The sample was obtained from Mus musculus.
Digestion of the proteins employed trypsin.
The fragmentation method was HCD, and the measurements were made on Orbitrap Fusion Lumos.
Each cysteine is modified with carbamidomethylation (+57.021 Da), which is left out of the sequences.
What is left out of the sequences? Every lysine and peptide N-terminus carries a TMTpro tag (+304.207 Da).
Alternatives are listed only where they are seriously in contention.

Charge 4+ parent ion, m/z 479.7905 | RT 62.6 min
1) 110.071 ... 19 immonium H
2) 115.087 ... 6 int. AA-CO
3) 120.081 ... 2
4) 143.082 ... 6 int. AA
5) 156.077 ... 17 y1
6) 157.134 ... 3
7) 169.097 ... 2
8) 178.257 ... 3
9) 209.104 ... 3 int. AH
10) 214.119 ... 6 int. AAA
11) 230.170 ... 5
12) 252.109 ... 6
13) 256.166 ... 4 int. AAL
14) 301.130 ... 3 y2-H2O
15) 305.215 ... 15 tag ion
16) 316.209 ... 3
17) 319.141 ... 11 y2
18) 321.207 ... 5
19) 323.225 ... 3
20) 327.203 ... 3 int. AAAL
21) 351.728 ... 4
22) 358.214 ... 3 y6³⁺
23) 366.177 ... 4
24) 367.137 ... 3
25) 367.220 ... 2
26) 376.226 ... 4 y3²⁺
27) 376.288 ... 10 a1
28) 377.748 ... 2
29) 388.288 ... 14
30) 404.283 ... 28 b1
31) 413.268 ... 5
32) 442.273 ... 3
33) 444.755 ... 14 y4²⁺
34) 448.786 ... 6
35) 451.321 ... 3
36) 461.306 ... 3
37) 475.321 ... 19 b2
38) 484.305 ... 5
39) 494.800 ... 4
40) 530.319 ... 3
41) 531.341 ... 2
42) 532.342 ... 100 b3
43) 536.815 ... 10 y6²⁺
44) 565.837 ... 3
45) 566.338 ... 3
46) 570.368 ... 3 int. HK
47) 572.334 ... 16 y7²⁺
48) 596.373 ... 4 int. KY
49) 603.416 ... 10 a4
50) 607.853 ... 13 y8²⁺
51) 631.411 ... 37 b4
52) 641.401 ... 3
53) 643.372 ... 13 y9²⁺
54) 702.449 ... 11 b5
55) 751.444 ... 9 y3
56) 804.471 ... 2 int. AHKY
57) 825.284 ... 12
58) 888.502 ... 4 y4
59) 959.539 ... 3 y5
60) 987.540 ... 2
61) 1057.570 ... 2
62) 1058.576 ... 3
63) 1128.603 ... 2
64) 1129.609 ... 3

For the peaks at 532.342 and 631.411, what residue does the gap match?
Observed difference: 99.069. Matching residue: valine (V). Residue mass: 99.068.

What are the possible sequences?
VAGVAAALAHKYH
Probability correct: 99%